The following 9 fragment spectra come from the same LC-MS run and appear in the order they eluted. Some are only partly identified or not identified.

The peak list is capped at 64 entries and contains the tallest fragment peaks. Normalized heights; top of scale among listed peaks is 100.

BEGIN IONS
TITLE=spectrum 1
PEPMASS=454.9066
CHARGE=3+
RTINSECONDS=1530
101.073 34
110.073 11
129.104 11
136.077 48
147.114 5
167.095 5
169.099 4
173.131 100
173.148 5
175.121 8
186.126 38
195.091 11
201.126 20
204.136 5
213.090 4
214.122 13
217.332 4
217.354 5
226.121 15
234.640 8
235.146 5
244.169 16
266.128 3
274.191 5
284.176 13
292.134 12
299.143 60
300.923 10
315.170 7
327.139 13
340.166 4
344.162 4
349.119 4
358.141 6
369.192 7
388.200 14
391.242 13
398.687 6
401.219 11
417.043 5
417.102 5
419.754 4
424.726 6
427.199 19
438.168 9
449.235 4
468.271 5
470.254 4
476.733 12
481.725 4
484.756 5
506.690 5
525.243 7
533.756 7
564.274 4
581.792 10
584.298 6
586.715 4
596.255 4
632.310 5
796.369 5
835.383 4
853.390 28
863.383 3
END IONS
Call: SIGHANTDVH(cam)VR, moderate, 75%
Observed mass: 1361.698 Da
Annotation: [(173.131, "a2"), (201.126, "b2"), (388.200, "y10+++"), (284.176, "y4++"), (110.073, "imm. H"), (581.792, "y10++"), (175.121, "y1"), (234.640, "y3++"), (369.192, "y9+++"), (398.687, "b8++"), (796.369, "b8"), (468.271, "y3"), (484.756, "y8++"), (274.191, "y2"), (449.235, "y7++"), (266.128, "internal-GHA")]

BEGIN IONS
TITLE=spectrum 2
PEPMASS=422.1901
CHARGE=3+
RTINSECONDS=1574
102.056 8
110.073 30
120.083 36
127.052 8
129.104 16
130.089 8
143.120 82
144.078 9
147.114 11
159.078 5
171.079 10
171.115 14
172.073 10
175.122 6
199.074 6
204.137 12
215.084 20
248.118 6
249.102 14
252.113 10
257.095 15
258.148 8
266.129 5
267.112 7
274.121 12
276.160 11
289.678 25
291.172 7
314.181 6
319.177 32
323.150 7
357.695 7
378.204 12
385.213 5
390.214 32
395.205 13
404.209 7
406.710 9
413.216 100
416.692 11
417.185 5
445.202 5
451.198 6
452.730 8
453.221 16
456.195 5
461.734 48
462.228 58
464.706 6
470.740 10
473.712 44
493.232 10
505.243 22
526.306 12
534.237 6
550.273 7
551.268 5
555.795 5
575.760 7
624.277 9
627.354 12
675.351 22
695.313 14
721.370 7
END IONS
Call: unidentified
Observed mass: 1263.548 Da

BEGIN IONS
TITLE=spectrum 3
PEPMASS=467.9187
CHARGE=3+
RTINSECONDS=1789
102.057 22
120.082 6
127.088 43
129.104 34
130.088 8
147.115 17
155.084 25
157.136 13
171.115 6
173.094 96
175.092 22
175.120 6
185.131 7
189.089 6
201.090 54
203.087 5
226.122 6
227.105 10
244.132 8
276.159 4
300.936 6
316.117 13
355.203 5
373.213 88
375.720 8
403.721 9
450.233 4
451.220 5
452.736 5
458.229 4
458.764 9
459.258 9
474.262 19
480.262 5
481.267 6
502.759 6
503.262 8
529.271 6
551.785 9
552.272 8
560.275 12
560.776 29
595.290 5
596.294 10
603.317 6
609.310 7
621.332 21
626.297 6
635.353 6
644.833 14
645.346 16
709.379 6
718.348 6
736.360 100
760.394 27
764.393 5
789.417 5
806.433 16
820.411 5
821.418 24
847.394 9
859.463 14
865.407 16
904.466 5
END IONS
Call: IADDKVN(deam)AEQAVK, moderate, 75% or IADDKVNAEQ(deam)AVK, very low, 10%
Observed mass: 1400.734 Da
Annotation (first sequence): [(129.104, "y1-H2O"), (760.394, "y7"), (102.057, "imm. E"), (147.115, "y1"), (644.833, "y12++"), (859.463, "y8"), (157.136, "a2"), (130.088, "y1-NH3"), (609.310, "y11++"), (185.131, "b2")]

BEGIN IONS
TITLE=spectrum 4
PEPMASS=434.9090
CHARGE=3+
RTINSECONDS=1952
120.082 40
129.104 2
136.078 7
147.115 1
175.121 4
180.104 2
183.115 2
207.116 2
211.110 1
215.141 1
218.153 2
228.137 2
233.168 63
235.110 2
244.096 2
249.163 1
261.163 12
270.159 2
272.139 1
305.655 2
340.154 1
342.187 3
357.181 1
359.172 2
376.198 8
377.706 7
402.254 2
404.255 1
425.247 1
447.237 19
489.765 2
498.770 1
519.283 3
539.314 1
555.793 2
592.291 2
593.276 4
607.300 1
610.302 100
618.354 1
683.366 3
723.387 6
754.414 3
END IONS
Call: AN(deam)KQELVDSVAK, low, 55% or ANKQ(deam)ELVDSVAK, very low, 5% or ANKQELVDSVAK at M+1, very low, 5%
Observed mass: 1301.705 Da
Annotation (first sequence): [(519.283, "y5"), (129.104, "y1-H2O"), (218.153, "y2"), (618.354, "y6"), (147.115, "y1"), (404.255, "y4")]

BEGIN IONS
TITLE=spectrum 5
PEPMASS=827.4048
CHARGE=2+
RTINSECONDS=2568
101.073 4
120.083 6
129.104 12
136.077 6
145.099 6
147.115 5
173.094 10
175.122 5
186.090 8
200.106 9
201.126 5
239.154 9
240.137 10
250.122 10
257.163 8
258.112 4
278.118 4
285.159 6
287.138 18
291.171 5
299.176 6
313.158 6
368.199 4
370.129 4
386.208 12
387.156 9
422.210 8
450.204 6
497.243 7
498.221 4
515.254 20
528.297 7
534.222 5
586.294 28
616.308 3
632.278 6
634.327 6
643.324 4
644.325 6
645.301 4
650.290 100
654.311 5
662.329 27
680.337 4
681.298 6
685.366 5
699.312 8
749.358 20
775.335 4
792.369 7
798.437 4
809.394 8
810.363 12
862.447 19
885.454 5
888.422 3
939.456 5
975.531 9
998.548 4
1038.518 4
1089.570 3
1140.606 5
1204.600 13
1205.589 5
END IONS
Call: TANYN(deam)NILVPM(ox)DGSK, high, 95%
Modifications: deamidation on N5 and oxidation on M11
Molecular formula: C70H112N18O26S
Calculated mass: 1652.7716 Da
Protein: Universal stress protein (KII88_08655, A0AB35G1F1)
Observed mass: 1652.795 Da
Annotation: [(650.290, "y6"), (586.294, "y6-CH4SO"), (749.358, "y7"), (862.447, "y8"), (287.138, "b3"), (1204.600, "y11"), (129.104, "y1-H2O"), (173.094, "b2"), (975.531, "y9"), (422.210, "a4"), (792.369, "b7"), (145.099, "a2"), (632.278, "y6-H2O"), (450.204, "b4"), (136.077, "imm. Y"), (1140.606, "y11-CH4SO"), (291.171, "y3"), (147.115, "y1"), (775.335, "b7-NH3"), (1089.570, "y10"), (888.422, "b8-NH3")]

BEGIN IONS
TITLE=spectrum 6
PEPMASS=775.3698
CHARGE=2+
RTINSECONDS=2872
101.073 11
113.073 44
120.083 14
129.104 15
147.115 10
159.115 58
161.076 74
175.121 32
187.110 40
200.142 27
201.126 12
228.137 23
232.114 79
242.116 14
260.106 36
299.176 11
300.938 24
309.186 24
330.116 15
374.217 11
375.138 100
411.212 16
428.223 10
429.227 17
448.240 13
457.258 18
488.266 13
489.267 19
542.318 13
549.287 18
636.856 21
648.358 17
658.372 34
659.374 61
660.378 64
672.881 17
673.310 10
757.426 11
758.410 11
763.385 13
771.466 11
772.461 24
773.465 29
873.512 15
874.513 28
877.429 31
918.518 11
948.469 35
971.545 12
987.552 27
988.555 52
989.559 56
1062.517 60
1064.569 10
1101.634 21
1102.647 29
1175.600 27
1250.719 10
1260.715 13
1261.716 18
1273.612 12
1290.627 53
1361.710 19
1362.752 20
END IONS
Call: (cam)-MADLNANDVTAAMR, low, 50% or M(cam)ADLNANDVTAAMR, very low, 15%
Observed mass: 1548.725 Da
Annotation (first sequence): [(375.138, "b3"), (232.114, "a2"), (161.076, "a1"), (1062.517, "y10"), (1290.627, "y12"), (948.469, "y9"), (175.121, "y1"), (877.429, "y8"), (1175.600, "y11"), (549.287, "y5"), (648.358, "y6"), (448.240, "y4"), (763.385, "y7"), (1273.612, "y12-NH3"), (299.176, "internal-LNA"), (673.310, "b6")]

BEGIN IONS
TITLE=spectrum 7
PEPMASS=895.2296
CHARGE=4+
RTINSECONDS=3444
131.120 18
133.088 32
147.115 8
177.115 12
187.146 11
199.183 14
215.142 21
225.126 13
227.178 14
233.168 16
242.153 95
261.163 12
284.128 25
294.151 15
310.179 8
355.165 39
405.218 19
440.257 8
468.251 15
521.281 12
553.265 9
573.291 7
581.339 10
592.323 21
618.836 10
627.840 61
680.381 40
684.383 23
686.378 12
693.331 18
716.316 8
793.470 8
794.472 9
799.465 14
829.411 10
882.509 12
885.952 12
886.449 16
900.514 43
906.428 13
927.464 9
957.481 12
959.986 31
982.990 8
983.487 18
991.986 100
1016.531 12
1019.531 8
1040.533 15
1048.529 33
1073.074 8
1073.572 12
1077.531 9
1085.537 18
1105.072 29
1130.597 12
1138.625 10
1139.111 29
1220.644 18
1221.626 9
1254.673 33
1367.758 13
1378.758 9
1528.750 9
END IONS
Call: LTIDKDITPGEAIIIPDNTWHNVINVGDQVM(ox)K at M+2, high, 90%
Modifications: oxidation on M31
Molecular formula: C158H255N41O51S
Calculated mass: 3574.8341 Da
Protein: Cupin type-2 domain-containing protein (C122C_0152, A0ABP2B971)
Observed mass: 3576.889 Da (M+2 peak)
Annotation: [(991.986, "y17++"), (627.840, "b12++"), (900.514, "b8"), (355.165, "internal-PGEA"), (1254.673, "b12"), (1048.529, "y18++"), (959.986, "y17-CH4SO++"), (1105.072, "y19++"), (284.128, "internal-PGE"), (684.383, "b13++"), (215.142, "b2"), (592.323, "b11++"), (1220.644, "b22-H2O++"), (693.331, "y6"), (886.449, "y15++ isotope"), (294.151, "y2"), (468.251, "internal-PGEAI"), (199.183, "internal-II-CO"), (799.465, "b7"), (227.178, "internal-II"), (1367.758, "b13"), (882.509, "b8-H2O"), (1016.531, "y18-CH4SO++"), (686.378, "b6"), (521.281, "y4"), (885.952, "y15++"), (1073.572, "y19-CH4SO++ isotope"), (187.146, "a2"), (618.836, "b12-H2O++"), (581.339, "internal-PGEAII"), (1073.074, "y19-CH4SO++"), (1019.531, "y9"), (147.115, "y1")]

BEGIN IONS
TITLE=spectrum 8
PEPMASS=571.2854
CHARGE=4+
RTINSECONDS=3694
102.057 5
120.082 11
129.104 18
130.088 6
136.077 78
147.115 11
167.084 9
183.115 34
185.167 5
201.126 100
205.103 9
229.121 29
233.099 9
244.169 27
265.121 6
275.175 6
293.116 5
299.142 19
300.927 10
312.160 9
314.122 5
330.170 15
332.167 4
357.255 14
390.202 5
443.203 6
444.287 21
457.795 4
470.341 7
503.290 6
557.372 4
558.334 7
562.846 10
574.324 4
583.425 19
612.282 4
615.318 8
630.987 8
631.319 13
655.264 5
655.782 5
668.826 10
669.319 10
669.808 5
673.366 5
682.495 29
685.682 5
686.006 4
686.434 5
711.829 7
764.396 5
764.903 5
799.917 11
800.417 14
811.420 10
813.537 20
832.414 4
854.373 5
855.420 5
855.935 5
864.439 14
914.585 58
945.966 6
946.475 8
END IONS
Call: EVYYEANAITYLQELPSIK + a calcium ion in place of two protons (+37.947 Da) (site open), high, 90%
Protein: Aldehyde-alcohol dehydrogenase (adhE, A0AB35G039)
Observed mass: 2281.112 Da
Annotation: [(201.126, "a2"), (136.077, "imm. Y"), (229.121, "b2"), (444.287, "y4"), (129.104, "y1-H2O"), (864.439, "y15++"), (800.417, "y14++ isotope"), (799.917, "y14++"), (147.115, "y1"), (615.318, "y10++"), (946.475, "y16++ isotope"), (130.088, "y1-NH3"), (945.966, "y16++"), (102.057, "a1"), (764.903, "y13++ isotope"), (764.396, "y13++"), (557.372, "y5")]

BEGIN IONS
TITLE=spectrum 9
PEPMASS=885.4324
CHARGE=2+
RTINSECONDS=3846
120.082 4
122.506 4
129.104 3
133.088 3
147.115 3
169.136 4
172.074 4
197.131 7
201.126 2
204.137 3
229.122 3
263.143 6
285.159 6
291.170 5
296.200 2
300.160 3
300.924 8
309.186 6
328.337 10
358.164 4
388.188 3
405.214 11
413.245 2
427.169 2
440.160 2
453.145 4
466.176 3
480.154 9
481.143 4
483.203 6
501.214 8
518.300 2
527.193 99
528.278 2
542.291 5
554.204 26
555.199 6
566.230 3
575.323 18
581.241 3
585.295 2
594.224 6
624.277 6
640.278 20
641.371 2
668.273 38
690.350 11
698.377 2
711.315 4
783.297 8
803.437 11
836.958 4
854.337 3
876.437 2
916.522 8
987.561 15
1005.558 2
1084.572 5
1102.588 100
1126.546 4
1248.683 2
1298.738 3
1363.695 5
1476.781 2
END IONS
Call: no peptide assigned
Observed mass: 1768.850 Da

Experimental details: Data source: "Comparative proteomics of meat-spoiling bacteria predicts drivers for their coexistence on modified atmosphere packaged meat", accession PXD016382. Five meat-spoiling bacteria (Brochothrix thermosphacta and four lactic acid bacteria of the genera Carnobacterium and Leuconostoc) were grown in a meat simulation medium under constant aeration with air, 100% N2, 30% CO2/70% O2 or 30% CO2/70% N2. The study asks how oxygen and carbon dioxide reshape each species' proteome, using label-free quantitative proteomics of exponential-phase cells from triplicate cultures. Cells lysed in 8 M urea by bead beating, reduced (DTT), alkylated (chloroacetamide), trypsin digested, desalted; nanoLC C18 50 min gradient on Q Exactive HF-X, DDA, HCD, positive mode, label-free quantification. Experimental condition: material: bacterial cells; medium: meat simulation medium; time: exponential growth phase. Proteins were proteolysed with trypsin. The peptide ions were fragmented by HCD; the mass spectrometer was Q Exactive HF-X.